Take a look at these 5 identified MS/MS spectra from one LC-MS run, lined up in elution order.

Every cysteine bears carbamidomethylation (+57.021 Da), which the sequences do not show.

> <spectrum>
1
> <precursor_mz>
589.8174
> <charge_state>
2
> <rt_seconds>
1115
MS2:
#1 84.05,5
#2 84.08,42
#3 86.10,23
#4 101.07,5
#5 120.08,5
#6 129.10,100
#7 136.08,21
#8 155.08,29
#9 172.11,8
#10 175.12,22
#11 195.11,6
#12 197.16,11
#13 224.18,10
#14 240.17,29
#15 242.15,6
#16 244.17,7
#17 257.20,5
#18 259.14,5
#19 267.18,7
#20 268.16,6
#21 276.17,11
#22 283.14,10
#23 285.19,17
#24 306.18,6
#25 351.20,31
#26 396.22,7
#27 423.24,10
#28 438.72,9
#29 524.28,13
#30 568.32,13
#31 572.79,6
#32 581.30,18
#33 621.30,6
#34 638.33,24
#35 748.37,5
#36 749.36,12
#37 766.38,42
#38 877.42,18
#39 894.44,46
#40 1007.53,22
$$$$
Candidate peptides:
#1 [+43.0058]-KIQQNTFTR, probability 99%
Peak assignments:
y1: 175.12
y2: 276.17
y3: 423.24
y4: 524.28
y5: 638.33
y6: 766.38
y7: 894.44
y8: 1007.53
b1: 172.11
b2: 285.19
y2-NH3: 259.14
y5-NH3: 621.30
y6-H2O: 748.37
y6-NH3: 749.36
y7-NH3: 877.42
y7-H2O++: 438.72
b2-H2O: 267.18
b2-NH3: 268.16
b3-NH3: 396.22
a2: 257.20
prec-NH3++: 581.30
internal IQ: 242.15
immonium Q-NH3: 84.05
immonium K-NH3: 84.08
immonium L/I: 86.10
immonium Q: 101.07
immonium F: 120.08

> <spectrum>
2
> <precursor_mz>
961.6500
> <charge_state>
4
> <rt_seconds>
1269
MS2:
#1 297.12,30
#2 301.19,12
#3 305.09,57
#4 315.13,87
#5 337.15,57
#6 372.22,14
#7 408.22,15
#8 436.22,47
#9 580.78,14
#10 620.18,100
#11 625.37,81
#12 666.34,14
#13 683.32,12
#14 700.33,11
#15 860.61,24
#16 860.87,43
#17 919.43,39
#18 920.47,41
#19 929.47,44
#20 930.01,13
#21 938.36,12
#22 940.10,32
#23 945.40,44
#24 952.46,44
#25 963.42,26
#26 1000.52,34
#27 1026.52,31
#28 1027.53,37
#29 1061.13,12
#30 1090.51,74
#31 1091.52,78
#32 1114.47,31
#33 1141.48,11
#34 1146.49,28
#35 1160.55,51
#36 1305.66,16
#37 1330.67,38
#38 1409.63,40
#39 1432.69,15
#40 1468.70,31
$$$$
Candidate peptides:
#1 SGCTPCSCDPQGAVRDDCEQMTGLCSCKPGVAGPK selected as M+1, probability 90%
Peak assignments:
y3: 301.19
y4: 372.22
y7: 625.37
y10: 1000.52
y11: 1160.55
y11++: 580.78
y13: 1330.67
y26++: 1409.63
y26+++: 940.10
y31+++: 1146.49
b3: 305.09
internal PCSCD: 620.18

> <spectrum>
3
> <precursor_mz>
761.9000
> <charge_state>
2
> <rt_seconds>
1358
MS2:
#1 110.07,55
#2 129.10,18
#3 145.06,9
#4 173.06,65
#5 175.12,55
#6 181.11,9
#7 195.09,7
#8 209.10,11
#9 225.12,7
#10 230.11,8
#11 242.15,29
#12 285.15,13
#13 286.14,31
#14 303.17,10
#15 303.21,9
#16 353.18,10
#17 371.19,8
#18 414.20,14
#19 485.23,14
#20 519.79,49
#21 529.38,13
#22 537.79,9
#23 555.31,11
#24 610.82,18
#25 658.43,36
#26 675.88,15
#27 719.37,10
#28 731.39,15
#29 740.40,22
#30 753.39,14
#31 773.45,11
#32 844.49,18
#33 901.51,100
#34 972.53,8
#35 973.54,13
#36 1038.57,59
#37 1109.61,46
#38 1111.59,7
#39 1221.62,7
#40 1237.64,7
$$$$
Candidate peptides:
#1 [+43.0058]-ELQAHGADELLKR, probability 99%
Peak assignments:
y1: 175.12
y2: 303.21
y4: 529.38
y5: 658.43
y6: 773.45
y7: 844.49
y8: 901.51
y9: 1038.57
y9++: 519.79
y10: 1109.61
y10++: 555.31
y12++: 675.88
b1: 173.06
b2: 286.14
b3: 414.20
b4: 485.23
y11-NH3++: 610.82
a1: 145.06
prec-NH3++: 753.39
internal AH-CO: 181.11
internal HG: 195.09
internal AH: 209.10
internal LQ: 242.15
immonium H: 110.07

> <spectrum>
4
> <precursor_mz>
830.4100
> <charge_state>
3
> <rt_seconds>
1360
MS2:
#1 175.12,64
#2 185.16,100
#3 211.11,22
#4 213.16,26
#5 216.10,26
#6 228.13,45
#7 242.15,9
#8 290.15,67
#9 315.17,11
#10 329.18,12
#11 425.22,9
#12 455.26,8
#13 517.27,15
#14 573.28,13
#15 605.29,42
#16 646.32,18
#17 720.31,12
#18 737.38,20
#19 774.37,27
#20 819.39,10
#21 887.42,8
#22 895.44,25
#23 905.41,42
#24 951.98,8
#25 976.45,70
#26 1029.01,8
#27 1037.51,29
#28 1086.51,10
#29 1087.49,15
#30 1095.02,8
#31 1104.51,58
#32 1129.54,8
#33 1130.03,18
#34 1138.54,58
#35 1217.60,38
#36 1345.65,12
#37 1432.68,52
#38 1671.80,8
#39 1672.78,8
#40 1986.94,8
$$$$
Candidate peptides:
#1 LVSDGNINSDRIQEKVDSIDDR selected as M+1, probability 90%
Peak assignments:
y1: 175.12
y2: 290.15
y5: 605.29
y6: 720.31
y7: 819.39
y12++: 737.38
y15++: 895.44
y16++: 951.98
y18++: 1037.51
y19++: 1095.02
y20++: 1138.54
b2: 213.16
y19-NH3++: 1086.51
y20-H2O++: 1129.54
y20-NH3++: 1130.03
a2: 185.16
internal NI: 228.13
internal IQ: 242.15
internal INS: 315.17

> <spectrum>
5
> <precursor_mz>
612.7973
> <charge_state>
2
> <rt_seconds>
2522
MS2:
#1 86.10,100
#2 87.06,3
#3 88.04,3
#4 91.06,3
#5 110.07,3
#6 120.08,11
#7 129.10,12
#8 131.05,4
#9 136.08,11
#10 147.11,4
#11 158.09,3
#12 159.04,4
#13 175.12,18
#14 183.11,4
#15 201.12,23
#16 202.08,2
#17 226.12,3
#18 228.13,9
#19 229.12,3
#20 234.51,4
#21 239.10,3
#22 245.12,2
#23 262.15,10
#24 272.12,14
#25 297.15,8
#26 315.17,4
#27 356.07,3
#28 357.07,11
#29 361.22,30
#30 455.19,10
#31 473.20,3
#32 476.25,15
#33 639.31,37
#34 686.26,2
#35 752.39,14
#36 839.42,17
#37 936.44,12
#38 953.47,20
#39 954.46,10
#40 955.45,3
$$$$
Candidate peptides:
#1 [+43.0058]-DINSLYDVSR, probability 99%
Peak assignments:
y1: 175.12
y2: 262.15
y3: 361.22
y4: 476.25
y5: 639.31
y6: 752.39
y7: 839.42
y8: 953.47
b1: 159.04
b2: 272.12
b4: 473.20
y1-NH3: 158.09
y2-NH3: 245.12
y8-NH3: 936.44
b4-H2O: 455.19
a1: 131.05
internal SL-H2O: 183.11
internal SL: 201.12
internal NS: 202.08
internal IN: 228.13
internal INS-H2O: 297.15
internal INS: 315.17
immonium L/I: 86.10
immonium N: 87.06
immonium D: 88.04
immonium Y: 136.08

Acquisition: This sample is of Homo sapiens origin. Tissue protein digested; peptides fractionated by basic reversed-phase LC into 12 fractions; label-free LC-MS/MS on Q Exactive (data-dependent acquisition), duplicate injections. Experimental condition: material: lung tissue; clinical group: lung squamous cell carcinoma tumor; method: label-free LC-MS/MS, Q Exactive, basic reversed-phase fractionation; fraction: bRPLC fraction 09. Digestion of the proteins employed trypsin. Method used for fragmentation: HCD.